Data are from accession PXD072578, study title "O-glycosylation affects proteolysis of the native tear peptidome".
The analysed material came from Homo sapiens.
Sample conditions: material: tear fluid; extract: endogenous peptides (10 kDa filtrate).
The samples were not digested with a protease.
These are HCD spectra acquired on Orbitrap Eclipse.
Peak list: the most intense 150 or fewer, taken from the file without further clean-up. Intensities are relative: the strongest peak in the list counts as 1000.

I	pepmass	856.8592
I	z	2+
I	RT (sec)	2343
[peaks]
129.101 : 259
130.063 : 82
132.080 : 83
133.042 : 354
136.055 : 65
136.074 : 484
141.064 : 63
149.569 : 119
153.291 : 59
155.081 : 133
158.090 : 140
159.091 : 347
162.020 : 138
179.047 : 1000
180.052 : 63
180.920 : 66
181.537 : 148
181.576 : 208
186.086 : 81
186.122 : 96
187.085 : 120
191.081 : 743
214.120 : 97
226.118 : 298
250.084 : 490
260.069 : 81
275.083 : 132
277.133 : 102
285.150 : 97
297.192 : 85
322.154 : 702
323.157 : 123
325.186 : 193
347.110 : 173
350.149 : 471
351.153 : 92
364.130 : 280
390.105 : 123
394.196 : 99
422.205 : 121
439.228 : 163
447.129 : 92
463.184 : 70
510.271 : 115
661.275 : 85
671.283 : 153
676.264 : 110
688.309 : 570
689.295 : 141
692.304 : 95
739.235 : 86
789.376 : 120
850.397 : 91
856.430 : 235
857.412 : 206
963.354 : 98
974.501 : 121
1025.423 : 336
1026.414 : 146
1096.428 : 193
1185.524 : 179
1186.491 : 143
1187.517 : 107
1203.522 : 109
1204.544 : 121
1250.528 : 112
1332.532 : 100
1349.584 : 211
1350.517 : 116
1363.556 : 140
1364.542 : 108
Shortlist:
* YWC[+57.0215]NDGKTPGAVNAC[+57.0215], 99%
PTMs: carbamidomethylation on C3 and carbamidomethylation on C15
Molecular formula: C72H105N21O24S2
Mass error: -2.6 ppm
Explained intensity: 58%
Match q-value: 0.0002
Species: Homo sapiens
Neutral mass: 1711.704 Da
Identified fragments:
- 133.04: Imm-C(cam)
- 136.07: Imm-Y
- 155.08: internal PG
- 159.09: Imm-W
- 179.05: y_1
- 180.05: y_1+i
- 186.09: internal NA
- 186.12: internal GK
- 214.12: internal VN
- 226.12: internal PGA
- 250.08: y_2
- 322.15: a_2
- 323.16: a_2+i
- 325.19: internal PGAV
- 350.15: b_2
- 351.15: b_2+i
- 364.13: y_3
- 390.11: internal C[+57.0215]ND
- 439.23: internal PGAVN
- 447.13: internal C[+57.0215]NDG
- 671.28: y_7-NH3
- 688.31: y_7
- 739.24: b_5
- 1025.42: b_8
- 1185.52: y_12-H2O
- 1186.49: y_12-NH3
- 1203.52: y_12
- 1250.53: b_11
- 1349.58: b_12
- 1363.56: y_13